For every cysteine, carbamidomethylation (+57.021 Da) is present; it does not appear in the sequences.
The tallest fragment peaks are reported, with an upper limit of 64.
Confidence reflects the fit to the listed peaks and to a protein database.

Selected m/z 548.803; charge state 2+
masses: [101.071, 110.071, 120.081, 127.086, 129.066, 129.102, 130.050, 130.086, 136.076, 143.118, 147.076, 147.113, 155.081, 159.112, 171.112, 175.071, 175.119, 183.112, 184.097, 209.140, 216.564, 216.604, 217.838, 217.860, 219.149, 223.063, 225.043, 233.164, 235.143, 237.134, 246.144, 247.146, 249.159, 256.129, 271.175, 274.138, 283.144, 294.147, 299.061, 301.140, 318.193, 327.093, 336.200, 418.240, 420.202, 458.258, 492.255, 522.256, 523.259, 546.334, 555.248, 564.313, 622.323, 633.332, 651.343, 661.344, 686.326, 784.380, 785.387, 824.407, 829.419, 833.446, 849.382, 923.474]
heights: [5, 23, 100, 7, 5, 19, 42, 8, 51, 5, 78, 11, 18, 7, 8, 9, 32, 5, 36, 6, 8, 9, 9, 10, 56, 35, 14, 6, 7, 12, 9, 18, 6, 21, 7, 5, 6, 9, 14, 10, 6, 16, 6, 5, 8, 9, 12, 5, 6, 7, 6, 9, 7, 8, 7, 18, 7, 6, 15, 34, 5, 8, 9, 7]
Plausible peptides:
#1 HVVK(+100.02)SISVQ	90%
PTMs: succinylation on K4
Elemental formula: C48H81N13O16
Monoisotopic mass: 1095.5924 Da
Share of listed intensity explained: 23%
Cleavages seen: 6 of 8
From protein: ATP synthase peripheral stalk subunit b, mitochondrial (Atp5pb, Q9CQQ7)
Residues: 222-230
Measured neutral mass: 1095.591 Da
Termini: one end was not made by the enzyme
Fragment assignments: 147.076 = y1 +Q; 246.144 = y2 +V; 237.134 = b2 +HV; 336.200 = b3 +V; 564.313 = b4 +K(+100.02); 651.343 = b5 +S; 129.066 = y1-18; 130.050 = y1-17; 318.193 = b3-18; 633.332 = b5-18; 833.446 = b7-18; 209.140 = a2; 101.071 = Imm-Q; 110.071 = Imm-H

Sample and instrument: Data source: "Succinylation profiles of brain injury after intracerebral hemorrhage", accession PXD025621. The sample was obtained from Mus musculus. The study asks how lysine succinylation of brain proteins changes after intracerebral hemorrhage in mice. Hemorrhage was induced by collagenase injection into the left striatum, with saline-injected sham controls. Brain tissue was taken 3 days later for label-free quantitative succinylproteomics, with three biological replicates per group. Sample conditions: strain: C57BL/6; material: brain tissue; treatment: sham (saline injection); time: 3 days after surgery; extract: succinyllysine-enriched peptides. For digestion, trypsin was used. The instrument in this experiment was Q Exactive HF; ions were fragmented by HCD.